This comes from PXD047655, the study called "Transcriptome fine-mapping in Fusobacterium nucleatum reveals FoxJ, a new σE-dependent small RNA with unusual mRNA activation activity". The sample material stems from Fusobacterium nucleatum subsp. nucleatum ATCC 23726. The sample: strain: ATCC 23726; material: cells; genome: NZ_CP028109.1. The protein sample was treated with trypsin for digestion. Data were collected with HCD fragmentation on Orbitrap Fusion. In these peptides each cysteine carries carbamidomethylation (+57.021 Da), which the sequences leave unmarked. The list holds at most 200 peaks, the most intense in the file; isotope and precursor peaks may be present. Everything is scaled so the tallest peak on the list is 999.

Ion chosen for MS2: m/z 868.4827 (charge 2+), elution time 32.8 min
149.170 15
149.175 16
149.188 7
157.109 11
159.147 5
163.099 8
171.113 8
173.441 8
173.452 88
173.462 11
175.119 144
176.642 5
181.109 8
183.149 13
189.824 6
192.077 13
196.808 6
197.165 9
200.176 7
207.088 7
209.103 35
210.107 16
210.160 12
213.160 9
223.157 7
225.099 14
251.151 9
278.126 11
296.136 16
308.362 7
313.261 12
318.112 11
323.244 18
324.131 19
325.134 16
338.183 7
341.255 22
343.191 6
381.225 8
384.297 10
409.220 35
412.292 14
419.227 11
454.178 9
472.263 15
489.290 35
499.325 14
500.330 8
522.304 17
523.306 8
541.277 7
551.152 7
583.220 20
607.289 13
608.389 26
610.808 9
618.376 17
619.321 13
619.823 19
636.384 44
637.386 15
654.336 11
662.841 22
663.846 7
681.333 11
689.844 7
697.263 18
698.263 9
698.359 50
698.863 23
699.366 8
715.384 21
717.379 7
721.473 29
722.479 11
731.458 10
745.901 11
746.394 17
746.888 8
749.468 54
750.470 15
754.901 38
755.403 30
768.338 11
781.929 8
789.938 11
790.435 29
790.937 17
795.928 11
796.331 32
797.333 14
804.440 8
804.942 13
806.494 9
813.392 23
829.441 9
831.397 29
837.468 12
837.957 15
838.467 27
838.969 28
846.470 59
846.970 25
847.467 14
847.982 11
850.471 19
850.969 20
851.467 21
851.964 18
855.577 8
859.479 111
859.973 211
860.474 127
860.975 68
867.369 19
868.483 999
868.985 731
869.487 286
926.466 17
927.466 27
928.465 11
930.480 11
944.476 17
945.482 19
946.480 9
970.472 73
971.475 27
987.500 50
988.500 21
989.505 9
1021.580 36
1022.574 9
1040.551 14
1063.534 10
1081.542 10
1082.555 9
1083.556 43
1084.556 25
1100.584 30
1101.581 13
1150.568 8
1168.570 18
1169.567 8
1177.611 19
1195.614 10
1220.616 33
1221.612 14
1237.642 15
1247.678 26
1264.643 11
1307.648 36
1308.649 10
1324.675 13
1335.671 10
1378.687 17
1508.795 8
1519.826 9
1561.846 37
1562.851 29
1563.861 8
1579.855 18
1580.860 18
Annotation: 175.119 y1+, 489.290 y4+, 715.384 y6+, 930.480 y8+, 987.500 y9+, 1100.584 y10+, 1237.642 y11+, 619.321 y11++, 1324.675 y12+, 662.841 y12++, 698.359 y13++, 1508.795 y14+, 754.901 y14++, 804.440 y15++, 341.255 b3+, 412.292 b4+, 499.325 b5+, 636.384 b6+, 749.468 b7+, 806.494 b8+, 1021.580 b10+, 1247.678 b12+, 1561.846 b15+, 157.109 y1-H2O+, 472.263 y4-NH3+, 970.472 y9-NH3+, 1083.556 y10-NH3+, 1220.616 y11-NH3+, 610.808 y11-NH3++, 1307.648 y12-NH3+, 1378.687 y13-NH3+, 689.844 y13-NH3++, 745.901 y14-H2O++, 746.394 y14-NH3++, 795.928 y15-NH3++, 210.160 b2-H2O+, 323.244 b3-H2O+, 618.376 b6-H2O+, 731.458 b7-H2O+, 200.176 a2+, 313.261 a3+, 384.297 a4+, 608.389 a6+, 721.473 a7+, 859.479 p-H2O++, 859.973 p-NH3++, 868.483 p++, 171.113 internal IG, 207.088 internal SH-H2O, 213.160 internal VI, 223.157 internal HI-CO, 225.099 internal SH, 251.151 internal HI, 278.126 internal ASH-H2O, 296.136 internal ASH, 338.183 internal SHI, 409.220 internal IASH, 541.277 internal PETGR, 500.330 b5+ iso1, 619.823 y11++ iso1, 637.386 b6+ iso1, 698.863 y13++ iso1, 699.366 y13++ iso2, 722.479 a7+ iso1, 750.470 b7+ iso1, 755.403 y14++ iso1, 804.942 y15++ iso1, 860.474 p-NH3++ iso1, 860.975 p-NH3++ iso2, 868.985 p++ iso1, 869.487 p++ iso2, 971.475 y9-NH3+ iso1, 988.500 y9+ iso1, 989.505 y9+ iso2, 1084.556 y10-NH3+ iso1, 1101.581 y10+ iso1, 1221.612 y11-NH3+ iso1, 1308.649 y12-NH3+ iso1, 1562.851 b15+ iso1, 1563.861 b15+ iso2
Proposed peptide: KVIASHIGTNPETGRR (99%)
Monoisotopic mass: 1734.9489 Da | Matched intensity: 77% | Bond coverage: 11 of 15 | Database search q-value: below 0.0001 | Precursor neutral mass: 1734.951 Da